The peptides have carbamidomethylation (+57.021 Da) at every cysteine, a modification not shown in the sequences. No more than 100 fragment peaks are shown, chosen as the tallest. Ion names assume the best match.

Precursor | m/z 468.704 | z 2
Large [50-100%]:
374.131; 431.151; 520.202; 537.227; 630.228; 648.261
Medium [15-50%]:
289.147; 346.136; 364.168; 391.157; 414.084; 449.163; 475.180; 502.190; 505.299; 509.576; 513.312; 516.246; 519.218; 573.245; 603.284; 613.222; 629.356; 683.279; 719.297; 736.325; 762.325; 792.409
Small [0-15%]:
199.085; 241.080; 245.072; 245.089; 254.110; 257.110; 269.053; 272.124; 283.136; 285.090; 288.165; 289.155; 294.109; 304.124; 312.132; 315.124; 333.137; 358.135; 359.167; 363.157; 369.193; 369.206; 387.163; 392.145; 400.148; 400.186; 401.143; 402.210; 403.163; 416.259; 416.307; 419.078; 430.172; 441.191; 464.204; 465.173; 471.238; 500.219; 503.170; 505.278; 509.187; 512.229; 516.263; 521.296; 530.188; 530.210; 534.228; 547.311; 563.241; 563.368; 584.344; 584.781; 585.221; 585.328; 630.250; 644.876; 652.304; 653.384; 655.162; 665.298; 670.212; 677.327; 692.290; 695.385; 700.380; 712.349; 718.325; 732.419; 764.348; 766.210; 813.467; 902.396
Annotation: y3 +AQA (289.15), b2 +ED (245.07), b3 +F (392.15), b4 +G (449.16), b5 +A (520.20), b6 +Q (648.26), b7 +A (719.30), y3-NH3 (272.12), y4-NH3 (400.19), b3-H2O (374.13), b4-H2O (431.15), b5-H2O (502.19), b6-H2O (630.25), internal DFGA (391.16)
Peptide call: EDFGAQAQA (confidence 0.98)
Mods: none | Chemical formula: C39H57N11O16 | Calculated mass: 935.3985 Da | Matched intensity: 29% | Bonds covered: 6 of 8 | Protein: Small ribosomal subunit protein bS6 (rpsF, B8GVN6) | Residues: 118-126 | Protein's organism: Caulobacter vibrioides | Observed mass: 935.393 Da

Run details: Material from Caulobacter vibrioides NA1000 was analysed. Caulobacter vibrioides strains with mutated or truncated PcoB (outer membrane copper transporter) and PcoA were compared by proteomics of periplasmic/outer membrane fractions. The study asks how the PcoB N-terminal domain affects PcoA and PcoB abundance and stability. Experimental condition: strain: NA1000; medium: PYE. Proteolytic enzyme: trypsin. The mass spectrometer used for acquisition was timsTOF Pro.